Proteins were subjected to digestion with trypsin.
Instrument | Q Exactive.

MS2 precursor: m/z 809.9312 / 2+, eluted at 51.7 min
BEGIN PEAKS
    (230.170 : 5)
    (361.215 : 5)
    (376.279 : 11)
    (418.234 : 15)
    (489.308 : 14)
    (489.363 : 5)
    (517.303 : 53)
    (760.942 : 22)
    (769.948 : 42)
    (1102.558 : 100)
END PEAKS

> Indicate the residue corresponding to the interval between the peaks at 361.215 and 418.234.
It works out to 57.019, which fits glycine (G) (residue mass 57.021).

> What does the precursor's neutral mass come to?
Taking the proton mass 1.00728 off the m/z and then multiplying by 2 gives 1617.848 Da.

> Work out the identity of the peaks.
cleaved tag 230.170 | b1 361.215 | y1 376.279 | b2 418.234 | a3 489.308 | y2 489.363 | b3 517.303 | precursor-H3PO4^2 760.942 | y6 1102.558

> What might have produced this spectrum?
* [+229.1629]-MGVPY[+79.9663]C[+57.0215]IIK[+229.1629] | confident

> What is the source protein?
Large ribosomal subunit protein eL8 (RPL7A, P62424), residues 177 to 185.